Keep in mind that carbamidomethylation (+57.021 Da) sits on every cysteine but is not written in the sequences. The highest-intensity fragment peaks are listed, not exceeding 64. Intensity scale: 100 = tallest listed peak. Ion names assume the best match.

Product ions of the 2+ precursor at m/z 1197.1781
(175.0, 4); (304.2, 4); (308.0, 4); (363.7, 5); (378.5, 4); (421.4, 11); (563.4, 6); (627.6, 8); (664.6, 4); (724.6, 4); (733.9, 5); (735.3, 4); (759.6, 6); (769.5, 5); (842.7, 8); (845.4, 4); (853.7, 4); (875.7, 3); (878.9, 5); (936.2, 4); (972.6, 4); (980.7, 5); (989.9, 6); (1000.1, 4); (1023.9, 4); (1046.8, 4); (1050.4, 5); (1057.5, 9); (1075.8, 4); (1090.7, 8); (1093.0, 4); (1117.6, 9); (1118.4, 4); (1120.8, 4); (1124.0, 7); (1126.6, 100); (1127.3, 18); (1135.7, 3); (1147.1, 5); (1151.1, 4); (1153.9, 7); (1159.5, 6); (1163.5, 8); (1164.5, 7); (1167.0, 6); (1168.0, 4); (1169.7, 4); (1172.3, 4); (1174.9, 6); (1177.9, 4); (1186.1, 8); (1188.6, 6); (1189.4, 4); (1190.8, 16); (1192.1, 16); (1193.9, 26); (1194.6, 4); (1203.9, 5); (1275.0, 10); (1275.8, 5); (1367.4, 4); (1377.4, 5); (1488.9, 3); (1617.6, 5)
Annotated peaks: 304.2 y2, 563.4 b6, 627.6 y5, 664.6 b7, 759.6 b8-H2O, 842.7 y8, 989.9 y9, 1090.7 y10, 1117.6 y21-H2O^2, 1126.6 y21^2, 1190.8 b12, 1203.9 y11, 1275.0 y12, 1275.8 y12 isotope, 1488.9 y14
Putative IDs:
1) AAPPLLTLQDVALTFGGTPLIER 99%
Modified residues: none
Matched intensity: 41%
Backbone bonds with an ion: 11 of 22
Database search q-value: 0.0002
Measured neutral mass: 2392.342 Da
Stretches of unproven order: P3-L6, L8-Q9, D10-V11, G16-T18, P19-I21, E22-R23

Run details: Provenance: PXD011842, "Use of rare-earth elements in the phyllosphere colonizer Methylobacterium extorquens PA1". This sample is of Methylorubrum extorquens PA1 origin. Recorded for this sample: strain: PA1; material: bacterial cells. The protease used was trypsin. The fragmentation method was HCD, and the measurements were made on Orbitrap Fusion. Fragment tolerance: 0.5 m/z.